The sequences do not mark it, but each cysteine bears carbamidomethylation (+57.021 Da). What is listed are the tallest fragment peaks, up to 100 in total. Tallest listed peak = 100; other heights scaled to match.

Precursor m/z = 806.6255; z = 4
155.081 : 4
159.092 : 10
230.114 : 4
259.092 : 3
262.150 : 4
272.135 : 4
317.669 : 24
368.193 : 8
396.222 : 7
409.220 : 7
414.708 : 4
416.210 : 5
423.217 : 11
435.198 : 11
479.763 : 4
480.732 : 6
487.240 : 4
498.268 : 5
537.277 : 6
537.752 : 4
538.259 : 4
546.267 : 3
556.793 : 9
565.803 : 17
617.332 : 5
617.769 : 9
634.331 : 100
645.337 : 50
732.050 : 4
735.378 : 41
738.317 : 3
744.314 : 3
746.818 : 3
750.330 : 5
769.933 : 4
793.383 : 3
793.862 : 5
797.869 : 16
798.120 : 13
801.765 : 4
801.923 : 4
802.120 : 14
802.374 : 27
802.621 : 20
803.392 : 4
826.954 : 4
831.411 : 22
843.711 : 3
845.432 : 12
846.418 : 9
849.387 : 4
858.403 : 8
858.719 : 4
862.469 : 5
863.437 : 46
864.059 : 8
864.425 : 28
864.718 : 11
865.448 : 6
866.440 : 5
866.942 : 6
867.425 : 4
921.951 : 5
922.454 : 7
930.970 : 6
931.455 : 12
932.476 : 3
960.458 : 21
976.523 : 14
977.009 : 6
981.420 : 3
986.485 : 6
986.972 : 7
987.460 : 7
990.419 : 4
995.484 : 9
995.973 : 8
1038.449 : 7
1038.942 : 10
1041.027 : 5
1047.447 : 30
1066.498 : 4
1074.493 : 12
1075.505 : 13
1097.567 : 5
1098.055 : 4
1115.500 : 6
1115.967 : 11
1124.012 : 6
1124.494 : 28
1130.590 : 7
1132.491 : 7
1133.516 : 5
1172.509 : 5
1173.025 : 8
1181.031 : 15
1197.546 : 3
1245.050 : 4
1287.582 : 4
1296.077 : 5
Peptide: DRYPIWENCEEEEKTNPGLQTPQFSR
Match probability: 99%
Modifications: only the fixed ones; Formula: C139H207N39O48S; Calculated mass: 3222.4676 Da; Share of listed intensity explained: 75%; Backbone bonds with an ion: 19 of 25; Stretches of unproven order: D1-R2, P4-I5, E13-T15, P17-G18, S25-R26
Identified fragments: 155.081 -> int PG, 159.092 -> imm(W), 230.114 -> int QT, 259.092 -> int EE, 262.150 -> y2, 272.135 -> b2, 317.669 -> y5²⁺, 368.193 -> y6²⁺, 396.222 -> int PGLQ, 409.220 -> y3, 416.210 -> b6²⁺, 423.217 -> y7-H2O²⁺, 435.198 -> b3, 479.763 -> y8-H2O²⁺, 480.732 -> b7²⁺, 537.277 -> y4, 537.752 -> b8²⁺, 556.793 -> y10-H2O²⁺, 565.803 -> y10²⁺, 617.769 -> b9²⁺, 634.331 -> y5, 645.337 -> b5, 735.378 -> y6, 746.818 -> b11²⁺, 801.923 -> y14²⁺, 802.120 -> parent-H2O⁴⁺, 802.374 -> parent-NH3⁴⁺, 802.621 -> parent-NH3⁴⁺ 13C, 831.411 -> b6, 845.432 -> y7-H2O, 846.418 -> y7-NH3, 863.437 -> y7, 864.059 -> b21³⁺, 866.440 -> y15²⁺, 866.942 -> y15²⁺ 13C, 921.951 -> y16-H2O²⁺, 922.454 -> y16-NH3²⁺, 930.970 -> y16²⁺, 960.458 -> b7, 976.523 -> y8, 981.420 -> b15-H2O²⁺, 986.485 -> y17-H2O²⁺, 986.972 -> y17-NH3²⁺, 990.419 -> b15²⁺, 995.484 -> y17²⁺, 1038.449 -> b16-H2O²⁺, 1038.942 -> b16-NH3²⁺, 1047.447 -> b16²⁺, 1066.498 -> y18-H2O²⁺, 1074.493 -> b8, 1075.505 -> y18²⁺, 1115.967 -> b18-NH3²⁺, 1124.012 -> y19-NH3²⁺, 1124.494 -> b18²⁺, 1130.590 -> y10, 1172.509 -> b19-NH3²⁺, 1181.031 -> b19²⁺, 1245.050 -> b20²⁺

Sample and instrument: Sample details: run type: standard. Fragmentation was done with HCD. These are synthetic peptides, not a digest.